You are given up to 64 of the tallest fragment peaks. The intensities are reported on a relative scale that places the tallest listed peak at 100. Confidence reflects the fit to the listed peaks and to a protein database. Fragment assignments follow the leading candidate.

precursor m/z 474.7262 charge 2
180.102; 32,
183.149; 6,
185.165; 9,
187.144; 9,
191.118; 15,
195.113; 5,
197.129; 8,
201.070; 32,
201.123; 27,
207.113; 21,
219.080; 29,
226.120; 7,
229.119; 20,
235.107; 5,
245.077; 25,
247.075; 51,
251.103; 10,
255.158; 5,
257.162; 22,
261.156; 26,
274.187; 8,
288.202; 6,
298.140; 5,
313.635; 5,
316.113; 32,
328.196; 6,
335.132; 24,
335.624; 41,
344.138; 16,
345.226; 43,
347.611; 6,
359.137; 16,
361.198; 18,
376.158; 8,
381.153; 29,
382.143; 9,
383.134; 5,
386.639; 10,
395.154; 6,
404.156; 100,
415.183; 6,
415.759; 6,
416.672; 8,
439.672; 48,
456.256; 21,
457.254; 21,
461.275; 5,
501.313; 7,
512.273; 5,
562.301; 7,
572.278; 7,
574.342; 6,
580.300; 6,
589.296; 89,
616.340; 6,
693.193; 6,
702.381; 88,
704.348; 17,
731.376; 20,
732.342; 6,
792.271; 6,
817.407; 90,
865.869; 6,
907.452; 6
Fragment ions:
817.407  y7
589.296  y5
702.381  y6
247.075  b2
345.226  y3
316.113  internal DEA
219.080  a2
257.162  y2-NH3
456.256  y4-H2O
274.187  y2
328.196  y3-NH3
415.183  internal DEAV
Candidates: {"MDIDEAVR": "95%"}
Modifications: none; Chemical formula: C38H65N11O15S; Calculated mass: 947.4382 Da; Share of listed intensity explained: 39%; Bond coverage: 5 of 7; Order not shown by the fragments: D4-E5, V7-R8

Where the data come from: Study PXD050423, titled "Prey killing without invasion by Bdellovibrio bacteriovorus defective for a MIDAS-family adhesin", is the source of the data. Experimental condition: organism: Escherichia coli prey with Bdellovibrio bacteriovorus predator; strain: B. bacteriovorus HD100 Δbd0875 on E. coli S17-1; material: empty bdelloplasts enriched by Percoll gradient; genotype: predator deletion of bd0875 (MIDAS adhesin). The digest was prepared with trypsin. Instrument used: Q Exactive. Fragmentation used: HCD.